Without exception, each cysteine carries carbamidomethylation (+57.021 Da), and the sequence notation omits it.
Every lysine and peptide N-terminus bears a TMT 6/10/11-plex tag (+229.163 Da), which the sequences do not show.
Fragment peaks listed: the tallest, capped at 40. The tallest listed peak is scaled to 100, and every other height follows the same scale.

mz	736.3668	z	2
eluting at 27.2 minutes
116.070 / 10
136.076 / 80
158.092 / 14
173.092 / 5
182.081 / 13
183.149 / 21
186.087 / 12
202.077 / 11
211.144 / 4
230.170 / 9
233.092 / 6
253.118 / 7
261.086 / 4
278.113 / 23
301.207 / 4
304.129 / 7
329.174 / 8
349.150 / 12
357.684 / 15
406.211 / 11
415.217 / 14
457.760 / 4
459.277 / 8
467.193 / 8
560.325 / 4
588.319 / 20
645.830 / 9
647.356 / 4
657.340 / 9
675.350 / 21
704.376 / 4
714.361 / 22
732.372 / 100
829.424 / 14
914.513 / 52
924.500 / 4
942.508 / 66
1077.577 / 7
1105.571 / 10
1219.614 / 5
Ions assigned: 182.081 = y1 +Y, 253.118 = y2 +A, 301.207 = b1 +A, 459.277 = b3 +GT, 588.319 = b4 +E, 675.350 = b5 +S, 732.372 = b6 +G, 829.424 = b7 +P, 942.508 = b8 +I, 1105.571 = b9 +Y, 1219.614 = b10 +N, 349.150 = y3-18, 657.340 = b5-18, 714.361 = b6-18, 924.500 = b8-18, 560.325 = a4, 647.356 = a5, 704.376 = a6, 914.513 = a8, 1077.577 = a9, 158.092 = internal-NA-28, 183.149 = internal-PI-28, 186.087 = internal-NA, 211.144 = internal-PI, 278.113 = internal-YN, 136.076 = Y immonium, 230.170 = tag ion
First choice: AGTESGPIYNAY
Confidence in the match: 0.99
Chemical formula: C63[13C]4H99N14[15N]O22
Monoisotopic mass: 1470.7194 Da
Mass error: -0.2 ppm
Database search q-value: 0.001
From protein: TonB-dependent receptor (EU348_15455, A0A411DQA8)
Protein positions: 247-258
Precursor neutral mass: 1470.719 Da
Cleavage: one end was not made by the enzyme
Residues whose order the peaks leave open: G2-T3

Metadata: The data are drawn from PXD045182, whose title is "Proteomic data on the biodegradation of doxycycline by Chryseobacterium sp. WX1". The analysed material came from Chryseobacterium sp. P567. Sample conditions: strain: WX1; material: cells; time: 24 h; medium: doxycycline degradation medium. Protein cleavage by trypsin. Mass spectrometer Orbitrap Exploris 480, fragmentation HCD.